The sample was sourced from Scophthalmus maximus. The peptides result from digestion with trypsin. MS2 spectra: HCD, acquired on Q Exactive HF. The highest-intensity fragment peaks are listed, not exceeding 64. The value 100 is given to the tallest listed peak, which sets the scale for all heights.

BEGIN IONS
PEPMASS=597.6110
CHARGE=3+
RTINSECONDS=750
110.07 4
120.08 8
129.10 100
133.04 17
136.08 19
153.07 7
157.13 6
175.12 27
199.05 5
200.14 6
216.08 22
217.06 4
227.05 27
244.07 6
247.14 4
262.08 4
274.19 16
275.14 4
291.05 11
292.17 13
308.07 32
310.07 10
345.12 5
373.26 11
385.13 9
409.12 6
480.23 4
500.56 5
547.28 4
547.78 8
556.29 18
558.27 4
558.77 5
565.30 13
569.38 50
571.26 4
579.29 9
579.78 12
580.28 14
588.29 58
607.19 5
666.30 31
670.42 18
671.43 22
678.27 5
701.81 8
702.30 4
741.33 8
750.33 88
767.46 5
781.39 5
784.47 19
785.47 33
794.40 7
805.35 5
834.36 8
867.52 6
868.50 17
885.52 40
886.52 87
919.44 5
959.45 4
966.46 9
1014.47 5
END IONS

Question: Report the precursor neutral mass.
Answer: (m/z − 1.00728) × 3 = 1789.811 Da.

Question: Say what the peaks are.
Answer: imm. F (120.08), imm. C(cam) (133.04), imm. Y (136.08), y1+ (175.12), b2-NH3+ (275.14), b2+ (292.17), internal PGDD (385.13), y9++ (558.27), y9++ iso1 (558.77), y5+ (666.30), y12++ (701.81), y13-H2O++ (741.33), y13++ (750.33), y6+ (794.40), b8+ (834.36), y8+ (1014.47)

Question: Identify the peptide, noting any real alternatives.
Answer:
1. YKPGDDTGYKPSFC[Carbamidomethyl]R (prob. 0.99)

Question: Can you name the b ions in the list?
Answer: b2 and b8.

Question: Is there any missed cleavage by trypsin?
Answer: No.

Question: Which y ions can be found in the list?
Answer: y1, y5, y6, y8, y9, y12 and y13.

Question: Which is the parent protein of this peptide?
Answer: Dimethylglycine dehydrogenase, mitochondrial (DMGDH, A0A2U9B9R3), residues 502 to 516.